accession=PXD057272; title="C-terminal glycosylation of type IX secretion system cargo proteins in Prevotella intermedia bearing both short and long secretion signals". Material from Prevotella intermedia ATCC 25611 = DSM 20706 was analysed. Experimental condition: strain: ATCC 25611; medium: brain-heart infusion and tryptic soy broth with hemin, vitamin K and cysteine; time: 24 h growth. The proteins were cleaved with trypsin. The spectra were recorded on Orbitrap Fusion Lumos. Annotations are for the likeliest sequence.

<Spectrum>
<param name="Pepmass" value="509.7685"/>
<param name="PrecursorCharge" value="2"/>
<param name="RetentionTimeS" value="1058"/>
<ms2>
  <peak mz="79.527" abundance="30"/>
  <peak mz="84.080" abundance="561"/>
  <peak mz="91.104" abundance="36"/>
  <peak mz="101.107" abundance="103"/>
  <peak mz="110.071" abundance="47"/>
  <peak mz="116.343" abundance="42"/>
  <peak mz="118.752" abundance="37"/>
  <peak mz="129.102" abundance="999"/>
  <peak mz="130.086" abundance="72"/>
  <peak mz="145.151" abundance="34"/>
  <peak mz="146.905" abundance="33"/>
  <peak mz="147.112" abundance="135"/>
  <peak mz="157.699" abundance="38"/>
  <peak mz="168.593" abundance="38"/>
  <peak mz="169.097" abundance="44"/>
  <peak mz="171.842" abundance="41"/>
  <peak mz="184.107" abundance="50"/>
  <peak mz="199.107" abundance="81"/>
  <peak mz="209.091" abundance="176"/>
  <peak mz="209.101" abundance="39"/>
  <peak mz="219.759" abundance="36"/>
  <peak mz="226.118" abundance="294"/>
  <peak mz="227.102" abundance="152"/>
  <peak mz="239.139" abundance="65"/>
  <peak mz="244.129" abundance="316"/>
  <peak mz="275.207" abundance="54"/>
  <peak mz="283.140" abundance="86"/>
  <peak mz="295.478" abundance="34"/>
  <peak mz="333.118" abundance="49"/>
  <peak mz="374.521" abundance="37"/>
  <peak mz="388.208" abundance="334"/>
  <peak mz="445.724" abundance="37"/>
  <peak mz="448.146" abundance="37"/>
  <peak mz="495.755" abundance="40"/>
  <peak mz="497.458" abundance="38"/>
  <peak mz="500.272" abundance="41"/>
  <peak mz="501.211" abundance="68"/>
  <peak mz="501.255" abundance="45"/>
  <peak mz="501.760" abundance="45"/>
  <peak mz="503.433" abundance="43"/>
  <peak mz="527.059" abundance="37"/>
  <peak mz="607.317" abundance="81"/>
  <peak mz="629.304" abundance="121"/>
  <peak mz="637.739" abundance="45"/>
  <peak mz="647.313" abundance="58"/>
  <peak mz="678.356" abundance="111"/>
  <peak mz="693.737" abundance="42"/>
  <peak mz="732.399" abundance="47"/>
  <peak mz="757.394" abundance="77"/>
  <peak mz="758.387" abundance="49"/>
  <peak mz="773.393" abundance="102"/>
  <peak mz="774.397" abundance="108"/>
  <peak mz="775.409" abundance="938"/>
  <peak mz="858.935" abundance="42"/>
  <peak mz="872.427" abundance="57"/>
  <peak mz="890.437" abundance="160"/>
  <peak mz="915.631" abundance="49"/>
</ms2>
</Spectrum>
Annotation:
- 147.112: y1 +K
- 275.207: y2 +K
- 607.317: y4 +NW[+31.9898]
- 678.356: y5 +A
- 775.409: y6 +P
- 388.208: y6^2+
- 890.437: y7 +D
- 445.724: y7^2+
- 244.129: b2 +KD
- 872.427: b7
- 129.102: y1-H2O
- 130.086: y1-NH3
- 758.387: y6-NH3
- 226.118: b2-H2O
- 227.102: b2-NH3
- 101.107: a1
- 501.255: precursor-NH3^2+
- 169.097: int PA
- 283.140: int PAN
- 333.118: int NW[+31.9898]
- 501.211: int PANW[+31.9898]
- 629.304: int PANW[+31.9898]K
- 84.080: K-NH3 immonium
- 501.760: precursor-NH3^2+ iso1
Match: KDPANW[+31.9898]KK - fairly high, 90%
Elemental formula: C45H71N13O14
Error: -1.9 ppm
Backbone bonds with an ion: 6 of 7
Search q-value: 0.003
Source protein: Orotate phosphoribosyltransferase (pyrE, A0A2G9IHA2)
Position in protein: 203-210
Species: Prevotella intermedia